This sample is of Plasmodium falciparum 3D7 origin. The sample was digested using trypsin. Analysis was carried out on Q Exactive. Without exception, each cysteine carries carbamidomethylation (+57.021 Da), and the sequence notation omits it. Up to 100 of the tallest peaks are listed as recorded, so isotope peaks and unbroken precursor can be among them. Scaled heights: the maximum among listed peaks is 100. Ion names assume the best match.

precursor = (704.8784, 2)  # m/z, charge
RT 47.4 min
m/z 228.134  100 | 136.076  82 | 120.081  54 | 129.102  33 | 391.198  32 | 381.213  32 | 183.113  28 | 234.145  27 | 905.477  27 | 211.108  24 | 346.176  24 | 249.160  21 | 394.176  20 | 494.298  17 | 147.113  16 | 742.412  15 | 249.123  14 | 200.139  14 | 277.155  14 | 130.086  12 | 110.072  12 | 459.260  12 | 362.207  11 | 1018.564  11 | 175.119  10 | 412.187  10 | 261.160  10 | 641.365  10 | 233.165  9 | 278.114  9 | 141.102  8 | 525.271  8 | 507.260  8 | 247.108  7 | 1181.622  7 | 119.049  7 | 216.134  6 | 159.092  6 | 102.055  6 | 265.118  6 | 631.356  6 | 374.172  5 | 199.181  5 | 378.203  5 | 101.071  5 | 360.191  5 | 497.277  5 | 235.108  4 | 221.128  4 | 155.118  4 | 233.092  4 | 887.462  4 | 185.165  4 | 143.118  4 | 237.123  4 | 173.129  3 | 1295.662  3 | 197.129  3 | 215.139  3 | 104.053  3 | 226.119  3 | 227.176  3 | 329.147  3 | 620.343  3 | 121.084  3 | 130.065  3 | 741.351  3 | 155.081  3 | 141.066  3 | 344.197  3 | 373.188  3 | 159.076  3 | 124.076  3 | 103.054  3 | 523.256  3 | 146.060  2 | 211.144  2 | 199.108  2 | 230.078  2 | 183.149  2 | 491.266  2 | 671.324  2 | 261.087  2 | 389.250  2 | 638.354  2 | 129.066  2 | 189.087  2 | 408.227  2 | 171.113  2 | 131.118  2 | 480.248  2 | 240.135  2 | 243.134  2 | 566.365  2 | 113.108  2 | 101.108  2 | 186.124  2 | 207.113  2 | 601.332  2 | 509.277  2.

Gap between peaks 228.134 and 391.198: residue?
gap=163.064; residue=tyrosine (Y); residue mass=163.063

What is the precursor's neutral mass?
1407.742 Da; that is (m/z − 1.00728) times 2.

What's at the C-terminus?
K, that is, lysine.

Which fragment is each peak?
y1	147.113
y2	234.145
y3	381.213
y4	494.298
y5	641.365
y6	742.412
y7	905.477
y8	1018.564
y9	1181.622
y10	1295.662
b2	228.134
b3	391.198
y1-H2O	129.102
y1-NH3	130.086
y2-H2O	216.134
y7-H2O	887.462
b2-NH3	211.108
b3-H2O	373.188
b3-NH3	374.172
a2	200.139
FS-CO internal	207.113
TF-CO internal	221.128
FL-CO internal	233.165
FS internal	235.108
YT-CO internal	237.123
YT-H2O internal	247.108
TF internal	249.123
YL-CO internal	249.160
FL internal	261.160
YT internal	265.118
YL internal	277.155
NY internal	278.114
TFL-H2O internal	344.197
LYT-H2O internal	360.191
TFL internal	362.207
LYT internal	378.203
YTF-H2O internal	394.176
FLF internal	408.227
YTF internal	412.187
TFLF internal	509.277
LYTF internal	525.271
imm. K	101.108
imm. F	120.081
imm. Y	136.076
imm. F+i	121.084

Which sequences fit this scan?
INYLYTFLFSK
Certainty: 99%

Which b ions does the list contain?
b2 and b3.

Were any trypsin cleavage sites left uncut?
No, none.

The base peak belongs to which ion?
It is b2 at m/z 228.134: the first 2 residues (IN), charge 1+.